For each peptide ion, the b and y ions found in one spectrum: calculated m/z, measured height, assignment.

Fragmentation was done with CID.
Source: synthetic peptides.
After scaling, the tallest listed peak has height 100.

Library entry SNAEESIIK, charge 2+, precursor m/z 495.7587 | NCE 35
147.113 (6.5) (y1) / 202.082 (40.8) (b2) / 230.660 (0.1) (y4(2+)) / 260.197 (13.0) (y2) / 273.119 (18.8) (b3) / 295.181 (0.2) (y5(2+)) / 359.703 (0.3) (y6(2+)) / 373.281 (5.7) (y3) / 395.221 (8.0) (y7(2+)) / 402.162 (9.4) (b4)
452.243 (6.7) (y8(2+)) / 460.313 (15.9) (y4) / 531.205 (4.9) (b5) / 589.356 (51.0) (y5) / 618.237 (1.7) (b6) / 718.398 (48.3) (y6) / 731.321 (3.9) (b7) / 789.435 (100.0) (y7) / 844.405 (8.1) (b8) / 903.478 (0.5) (y8)

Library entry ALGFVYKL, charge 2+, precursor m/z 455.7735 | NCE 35
132.102 (4.1) (y1) / 185.128 (27.7) (b2) / 242.150 (6.2) (b3) / 260.197 (6.3) (y2) / 261.668 (0.2) (y4(2+)) / 335.202 (0.1) (y5(2+)) / 363.713 (1.9) (y6(2+)) / 389.218 (22.4) (b4) / 390.226 (30.1) (b7(2+)) / 420.255 (2.3) (y7(2+))
423.260 (20.5) (y3) / 488.287 (16.1) (b5) / 522.329 (30.6) (y4) / 651.350 (15.4) (b6) / 669.397 (8.2) (y5) / 726.419 (100.0) (y6) / 779.445 (39.3) (b7) / 839.503 (0.6) (y7)

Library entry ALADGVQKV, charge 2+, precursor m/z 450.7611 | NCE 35
185.128 (35.4) (b2) / 237.158 (0.1) (y4(2+)) / 246.181 (14.6) (y2) / 256.166 (9.8) (b3) / 265.668 (0.1) (y5(2+)) / 323.182 (0.1) (y6(2+)) / 358.701 (7.2) (y7(2+)) / 371.193 (9.8) (b4) / 374.240 (9.2) (y3) / 392.222 (39.6) (b8(2+))
415.243 (7.2) (y8(2+)) / 428.214 (26.4) (b5) / 473.308 (2.9) (y4) / 527.282 (12.9) (b6) / 530.330 (14.5) (y5) / 645.357 (25.6) (y6) / 655.341 (25.8) (b7) / 716.394 (100.0) (y7) / 783.436 (23.6) (b8) / 829.478 (0.9) (y8)

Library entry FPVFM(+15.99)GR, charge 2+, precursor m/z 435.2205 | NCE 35
175.119 (1.1) (y1) / 232.140 (1.5) (y2) / 245.128 (15.0) (b2) / 263.626 (0.7) (y4(2+)) / 313.160 (9.7) (y5(2+)) / 344.197 (9.4) (b3) / 361.686 (100.0) (y6(2+)) / 379.176 (6.5) (y3) / 491.265 (1.4) (b4) / 526.244 (32.1) (y4)
625.313 (45.5) (y5) / 638.301 (0.9) (b5) / 722.365 (8.3) (y6)

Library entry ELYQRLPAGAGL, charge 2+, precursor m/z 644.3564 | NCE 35
189.123 (3.5) (y2) / 243.134 (3.1) (b2) / 260.160 (3.4) (y3) / 317.182 (11.8) (y4) / 388.219 (5.4) (y5) / 406.197 (1.9) (b3) / 441.761 (1.8) (y9(2+)) / 450.751 (0.3) (b7(2+)) / 485.272 (100.0) (y6) / 486.269 (19.8) (b8(2+))
514.780 (2.8) (b9(2+)) / 523.293 (22.8) (y10(2+)) / 534.256 (3.4) (b4) / 550.298 (71.7) (b10(2+)) / 578.809 (34.6) (b11(2+)) / 598.356 (14.7) (y7) / 690.357 (11.2) (b5) / 754.457 (16.1) (y8) / 803.441 (64.9) (b6) / 882.516 (12.7) (y9)
900.494 (2.6) (b7) / 971.531 (18.6) (b8) / 1028.552 (6.1) (b9) / 1045.579 (7.6) (y10) / 1099.589 (4.3) (b10) / 1156.611 (1.0) (b11)

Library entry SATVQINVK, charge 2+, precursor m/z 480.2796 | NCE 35
147.113 (4.4) (y1) / 159.076 (12.0) (b2) / 237.158 (0.1) (y4(2+)) / 246.181 (5.1) (y2) / 260.124 (17.3) (b3) / 301.187 (0.9) (y5(2+)) / 350.721 (1.8) (y6(2+)) / 359.193 (16.6) (b4) / 360.224 (25.4) (y3) / 401.245 (100.0) (y7(2+))
436.764 (2.9) (y8(2+)) / 473.308 (34.1) (y4) / 487.251 (3.1) (b5) / 600.335 (13.0) (b6) / 601.367 (84.4) (y5) / 700.435 (37.5) (y6) / 714.378 (3.5) (b7) / 801.483 (65.2) (y7) / 813.446 (15.6) (b8) / 872.520 (0.3) (y8)

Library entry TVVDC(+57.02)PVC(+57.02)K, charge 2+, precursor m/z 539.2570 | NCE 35
201.123 (29.5) (b2) / 252.136 (0.2) (y4(2+)) / 300.192 (8.4) (b3) / 307.143 (4.9) (y2) / 332.151 (2.3) (y5(2+)) / 389.665 (0.6) (y6(2+)) / 406.212 (0.3) (y3) / 415.219 (6.2) (b4) / 439.199 (47.9) (y7(2+)) / 488.733 (3.0) (y8(2+))
503.265 (14.3) (y4) / 575.249 (4.9) (b5) / 663.295 (14.3) (y5) / 672.302 (0.4) (b6) / 771.371 (2.2) (b7) / 778.322 (25.5) (y6) / 877.391 (100.0) (y7) / 931.401 (7.9) (b8) / 976.459 (0.1) (y8)

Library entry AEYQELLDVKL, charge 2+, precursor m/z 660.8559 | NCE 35
201.087 (2.5) (b2) / 260.197 (55.7) (y2) / 359.265 (14.4) (y3) / 364.150 (4.0) (b3) / 415.255 (0.1) (y7(2+)) / 474.292 (42.8) (y4) / 479.284 (0.3) (y8(2+)) / 492.209 (5.3) (b4) / 560.816 (36.7) (y9(2+)) / 587.376 (20.8) (y5)
595.309 (9.2) (b10(2+)) / 621.251 (10.8) (b5) / 700.460 (11.4) (y6) / 734.336 (22.8) (b6) / 829.503 (17.0) (y7) / 847.420 (44.6) (b7) / 957.562 (8.7) (y8) / 962.447 (15.7) (b8) / 1061.515 (100.0) (b9) / 1120.625 (12.7) (y9)
1189.610 (2.9) (b10) / 1249.667 (0.1) (y10)

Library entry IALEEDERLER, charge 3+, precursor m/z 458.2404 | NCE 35
175.119 (0.4) (y1) / 185.128 (13.3) (b2) / 287.177 (0.3) (y4(2+)) / 298.213 (1.3) (b3) / 304.162 (0.1) (y2) / 351.698 (24.4) (y5(2+)) / 409.212 (1.3) (y6(2+)) / 417.246 (0.2) (y3) / 427.255 (1.3) (b4) / 473.733 (5.9) (y7(2+))
535.280 (0.1) (b9(2+)) / 538.254 (13.7) (y8(2+)) / 556.298 (0.4) (b5) / 573.347 (0.2) (y4) / 594.796 (100.0) (y9(2+)) / 599.801 (0.1) (b10(2+)) / 630.315 (51.0) (y10(2+)) / 671.325 (5.1) (b6) / 702.389 (0.4) (y5) / 800.367 (0.2) (b7)

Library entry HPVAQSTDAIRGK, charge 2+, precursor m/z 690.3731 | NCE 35
235.119 (24.8) (b2) / 334.187 (1.9) (b3) / 360.235 (4.2) (y3) / 361.185 (0.9) (b7(2+)) / 405.224 (2.2) (b4) / 454.217 (3.9) (b9(2+)) / 473.319 (1.8) (y4) / 510.759 (0.4) (b10(2+)) / 533.283 (2.7) (b5) / 544.357 (26.4) (y5)
573.317 (5.7) (y11(2+)) / 588.810 (1.9) (b11(2+)) / 617.320 (44.3) (b12(2+)) / 620.315 (1.5) (b6) / 621.844 (100.0) (y12(2+)) / 659.383 (11.0) (y6) / 721.363 (0.9) (b7) / 760.431 (2.3) (y7) / 836.390 (16.2) (b8) / 847.463 (7.3) (y8)
907.427 (2.0) (b9) / 975.522 (5.9) (y9) / 1020.511 (3.7) (b10) / 1046.559 (24.0) (y10) / 1145.627 (44.7) (y11) / 1176.612 (1.1) (b11) / 1242.680 (3.0) (y12)

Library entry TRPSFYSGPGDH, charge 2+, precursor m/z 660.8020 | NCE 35
258.156 (27.1) (b2) / 271.104 (5.3) (y2) / 285.119 (0.3) (y6(2+)) / 328.125 (3.6) (y3) / 355.209 (0.7) (b3) / 420.206 (1.0) (b7(2+)) / 425.178 (22.7) (y4) / 440.185 (0.8) (y8(2+)) / 442.241 (3.8) (b4) / 482.199 (23.0) (y5)
497.243 (1.1) (b9(2+)) / 532.228 (11.4) (y10(2+)) / 569.231 (25.5) (y6) / 583.267 (7.9) (b11(2+)) / 589.309 (30.6) (b5) / 610.278 (7.4) (y11(2+)) / 732.295 (25.2) (y7) / 752.373 (28.8) (b6) / 839.405 (24.4) (b7) / 879.363 (4.3) (y8)
896.426 (32.7) (b8) / 966.395 (1.0) (y9) / 993.479 (3.6) (b9) / 1050.500 (11.4) (b10) / 1063.448 (97.8) (y10) / 1165.527 (100.0) (b11) / 1219.549 (0.1) (y11)